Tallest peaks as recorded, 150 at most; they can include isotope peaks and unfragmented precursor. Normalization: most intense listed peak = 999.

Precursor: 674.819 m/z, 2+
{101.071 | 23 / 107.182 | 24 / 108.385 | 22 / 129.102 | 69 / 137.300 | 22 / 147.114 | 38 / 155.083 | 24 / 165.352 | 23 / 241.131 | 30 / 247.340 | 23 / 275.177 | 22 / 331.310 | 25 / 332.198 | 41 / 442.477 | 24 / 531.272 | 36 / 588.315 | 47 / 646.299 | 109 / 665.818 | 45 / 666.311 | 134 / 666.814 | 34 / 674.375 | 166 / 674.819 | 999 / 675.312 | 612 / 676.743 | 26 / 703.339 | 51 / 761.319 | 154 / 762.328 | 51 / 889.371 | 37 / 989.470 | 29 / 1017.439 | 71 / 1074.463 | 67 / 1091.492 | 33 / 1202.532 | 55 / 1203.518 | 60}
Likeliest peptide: TRSWDDQQGQK
ID confidence: firm, 99%
Competing matches: n/a
Calculated mass: 1347.6167 Da | Matched intensity: 67% | Cleavages seen: 8 of 10 | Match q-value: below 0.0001 | Protein match: Single-stranded DNA-binding protein (C3Y92_14690, A0A4P6HNZ7) | Residues whose order the peaks leave open: T1-R2, S3-W4
Annotation:
  101.07 imm Q
  129.10 y1-H2O
  147.11 y1
  241.13 b2-NH3
  275.18 y2
  332.20 y3
  531.27 b4
  588.32 y5
  646.30 b5
  665.82 prec-H2O^2
  666.31 prec-NH3^2
  666.81 prec-NH3^2 M+1
  674.82 prec^2
  703.34 y6
  761.32 b6
  762.33 b6 M+1
  889.37 b7
  1017.44 b8
  1074.46 b9
  1091.49 y9
  1202.53 b10

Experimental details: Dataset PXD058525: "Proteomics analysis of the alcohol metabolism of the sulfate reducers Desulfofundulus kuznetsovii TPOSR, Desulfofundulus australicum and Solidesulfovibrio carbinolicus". Experimental condition: material: cells; genotype: wild type; treatment: electron donor: ethanol; dose: 20 mM; medium: sulfate basal medium with cobalt and vitamin B12; time: mid-exponential phase. Enzymatic digestion was performed using trypsin. Fragment spectra were generated by HCD and measured on Orbitrap Exploris 480.